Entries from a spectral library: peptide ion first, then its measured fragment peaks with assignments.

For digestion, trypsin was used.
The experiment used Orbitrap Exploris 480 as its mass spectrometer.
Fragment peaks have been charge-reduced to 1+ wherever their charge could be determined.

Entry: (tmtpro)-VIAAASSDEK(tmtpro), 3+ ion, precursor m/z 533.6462
110.071[0.12] 120.080[0.50] 157.060[0.14] 175.119[0.18] 178.053[0.06]
203.066[0.09][int(SD)] 210.025[0.06] 212.102[0.08] 227.077[0.39] 230.170[0.16]
286.150[0.10] 294.705[0.15] 304.202[0.06] 305.213[0.28][cleaved tag] 321.209[0.10]
323.224[0.24] 336.220[0.10] 404.282[0.29][b1] 448.214[0.21] 451.320[0.78][y1]
468.277[0.11] 470.307[0.14] 493.294[0.06] 517.365[0.48][b2] 522.356[0.08]
552.331[0.09] 561.299[0.16] 562.351[0.09][y2-H2O] 580.325[0.20] 580.362[0.26][y2]
588.403[1.00][b3] 631.442[0.08][a4] 659.440[0.82][b4] 662.345[0.13] 695.388[0.25][y3]
730.475[0.08][b5] 759.398[0.23] 799.499[0.07][b6-H2O] 841.435[0.09] 869.450[0.07][y5]
ID confidence: 0.99

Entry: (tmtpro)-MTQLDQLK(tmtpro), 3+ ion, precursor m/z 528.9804
120.080[0.07] 178.052[0.03] 197.128[0.12] 209.196[0.04] 210.025[0.14]
214.153[0.03] 227.067[0.05] 227.082[0.32] 229.118[0.09][int(LD)] 230.170[0.10]
244.092[0.08][int(DQ)] 260.149[0.13] 268.662[0.05] 305.213[0.17][cleaved tag] 320.224[0.09]
321.209[0.09] 324.178[0.08] 336.219[0.26] 337.728[0.07] 348.255[0.07]
357.176[0.06][int(QLD)] 358.209[0.04] 388.287[0.09] 436.254[0.38][b1] 451.318[1.00][y1]
519.290[0.19][b2-H2O] 537.301[0.35][b2] 554.329[0.07] 564.402[0.43][y2] 637.363[0.10][a3]
647.349[0.07][b3-H2O] 665.359[0.79][b3] 675.435[0.13][y3-NH3] 692.460[0.08][y3] 757.343[0.03]
778.441[0.08][b4] 893.468[0.17][b5] 1001.382[0.06] 1331.943[0.03] 1581.456[0.03]
ID confidence: 0.99

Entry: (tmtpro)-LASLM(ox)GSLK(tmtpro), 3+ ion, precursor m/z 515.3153
120.081[0.88] 143.118[0.08] 173.128[0.06] 177.069[0.05][int(M(ox)G-CO)] 205.064[0.11][int(M(ox)G)]
227.084[0.19] 230.170[0.10] 231.679[0.05] 305.214[0.08][cleaved tag] 321.209[0.16]
323.225[0.06] 336.221[0.14] 362.236[0.07] 369.261[0.05] 390.303[0.06][a1]
418.298[0.26][b1] 425.802[0.15] 449.769[0.06] 451.320[0.85][y1] 467.322[0.07]
475.323[0.13] 489.335[0.26][b2] 508.341[0.38] 548.373[0.06][a3] 558.357[0.34][b3-H2O]
564.403[0.40][y2] 576.367[1.00][b3] 607.375[0.08] 633.389[0.08] 643.446[0.12]
651.435[0.07][y3] 661.456[0.08][a4] 671.441[0.17][b4-H2O] 678.449[0.07] 689.451[0.67][b4]
702.408[0.11] 708.456[0.33][y4] 720.421[0.17] 873.500[0.05] 924.510[0.12]
ID confidence: 0.99